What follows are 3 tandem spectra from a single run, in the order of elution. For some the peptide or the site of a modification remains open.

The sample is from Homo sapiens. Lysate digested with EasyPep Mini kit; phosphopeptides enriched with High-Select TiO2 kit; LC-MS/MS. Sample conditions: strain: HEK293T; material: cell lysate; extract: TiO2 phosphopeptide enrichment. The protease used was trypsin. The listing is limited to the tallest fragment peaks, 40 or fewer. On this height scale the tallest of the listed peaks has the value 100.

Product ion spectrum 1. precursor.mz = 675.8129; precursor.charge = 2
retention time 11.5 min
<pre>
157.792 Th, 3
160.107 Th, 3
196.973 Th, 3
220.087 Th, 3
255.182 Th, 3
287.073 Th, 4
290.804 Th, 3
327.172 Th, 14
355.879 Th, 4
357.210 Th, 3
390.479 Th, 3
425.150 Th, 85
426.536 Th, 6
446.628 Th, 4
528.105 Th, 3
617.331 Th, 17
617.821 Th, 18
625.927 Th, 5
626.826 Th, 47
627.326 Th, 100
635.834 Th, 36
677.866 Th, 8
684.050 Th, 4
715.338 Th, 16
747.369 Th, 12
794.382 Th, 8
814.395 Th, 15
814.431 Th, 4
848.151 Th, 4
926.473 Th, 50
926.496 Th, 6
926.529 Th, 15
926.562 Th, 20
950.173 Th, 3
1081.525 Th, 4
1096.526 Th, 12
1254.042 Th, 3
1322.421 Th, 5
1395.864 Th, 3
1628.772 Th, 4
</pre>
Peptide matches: no peptide assigned

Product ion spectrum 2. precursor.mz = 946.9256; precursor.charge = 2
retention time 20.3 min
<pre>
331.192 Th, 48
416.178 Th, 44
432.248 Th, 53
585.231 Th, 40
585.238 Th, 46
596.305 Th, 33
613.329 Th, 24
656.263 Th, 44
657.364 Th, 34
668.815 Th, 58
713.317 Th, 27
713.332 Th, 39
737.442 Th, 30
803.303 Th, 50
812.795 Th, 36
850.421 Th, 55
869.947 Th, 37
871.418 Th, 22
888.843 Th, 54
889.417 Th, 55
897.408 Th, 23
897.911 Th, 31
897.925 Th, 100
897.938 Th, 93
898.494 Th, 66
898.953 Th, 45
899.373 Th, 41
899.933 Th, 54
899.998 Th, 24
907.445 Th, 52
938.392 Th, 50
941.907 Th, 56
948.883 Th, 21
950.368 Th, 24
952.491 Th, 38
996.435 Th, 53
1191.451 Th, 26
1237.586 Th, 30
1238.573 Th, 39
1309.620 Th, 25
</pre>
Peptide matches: unidentified

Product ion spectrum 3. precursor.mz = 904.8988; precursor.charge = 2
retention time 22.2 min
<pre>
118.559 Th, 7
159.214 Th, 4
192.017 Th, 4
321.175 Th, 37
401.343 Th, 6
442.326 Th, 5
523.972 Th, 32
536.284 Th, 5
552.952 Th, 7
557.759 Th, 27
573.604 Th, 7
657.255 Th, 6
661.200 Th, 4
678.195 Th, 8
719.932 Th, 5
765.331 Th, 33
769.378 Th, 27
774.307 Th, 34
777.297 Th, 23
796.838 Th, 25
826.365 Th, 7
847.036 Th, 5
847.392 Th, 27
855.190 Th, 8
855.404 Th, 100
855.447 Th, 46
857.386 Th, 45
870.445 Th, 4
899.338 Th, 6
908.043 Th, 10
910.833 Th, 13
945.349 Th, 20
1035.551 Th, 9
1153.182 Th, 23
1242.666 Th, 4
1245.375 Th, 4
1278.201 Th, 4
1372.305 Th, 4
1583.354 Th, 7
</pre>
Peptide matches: no peptide assigned